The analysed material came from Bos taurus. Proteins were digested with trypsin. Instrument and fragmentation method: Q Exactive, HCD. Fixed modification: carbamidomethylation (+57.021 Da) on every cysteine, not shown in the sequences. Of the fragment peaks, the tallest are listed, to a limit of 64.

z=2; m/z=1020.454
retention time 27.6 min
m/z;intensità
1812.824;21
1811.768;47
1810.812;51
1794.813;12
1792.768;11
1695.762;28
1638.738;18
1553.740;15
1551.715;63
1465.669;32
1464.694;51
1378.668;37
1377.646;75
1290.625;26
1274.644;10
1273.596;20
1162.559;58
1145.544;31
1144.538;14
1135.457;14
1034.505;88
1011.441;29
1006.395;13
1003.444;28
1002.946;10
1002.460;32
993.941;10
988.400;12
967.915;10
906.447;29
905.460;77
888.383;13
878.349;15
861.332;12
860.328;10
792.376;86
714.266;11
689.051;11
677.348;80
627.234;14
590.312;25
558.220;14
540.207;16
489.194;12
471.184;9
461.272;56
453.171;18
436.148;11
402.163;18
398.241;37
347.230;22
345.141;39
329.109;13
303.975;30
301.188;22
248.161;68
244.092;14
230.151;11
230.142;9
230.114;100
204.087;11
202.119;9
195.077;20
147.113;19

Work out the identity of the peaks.
* 147.113 = y1
* 248.161 = y2
* 347.230 = y3
* 461.272 = y4
* 590.312 = y5
* 677.348 = y6
* 792.376 = y7
* 905.460 = y8
* 1034.505 = y9
* 1162.559 = y10
* 1290.625 = y11
* 1377.646 = y12
* 1464.694 = y13
* 1551.715 = y14
* 1638.738 = y15
* 1695.762 = y16
* 1810.812 = y17
* 230.114 = b2
* 345.141 = b3
* 402.163 = b4
* 489.194 = b5
* 878.349 = b9
* 1006.395 = b10
* 1135.457 = b11
* 1792.768 = b17
* 230.151 = y2-18
* 1144.538 = y10-18
* 1145.544 = y10-17
* 1273.596 = y11-17
* 471.184 = b5-18
* 558.220 = b6-18
* 860.328 = b9-18
* 861.332 = b9-17
* 988.400 = b10-18
* 202.119 = a2
* 1011.441 = parent-18^2+
* 244.092 = QD internal

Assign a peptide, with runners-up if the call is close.
1. TQDGSSSSQQELDSENVTK, firm, 99%

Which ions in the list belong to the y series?
y1, y2, y3, y4, y5, y6, y7, y8, y9, y10, y11, y12, y13, y14, y15, y16 and y17.

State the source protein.
Biorientation of chromosomes in cell division 1 like 1 (BOD1L1, A0AAA9T5M5), residues 1133 to 1151.

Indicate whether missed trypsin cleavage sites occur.
None.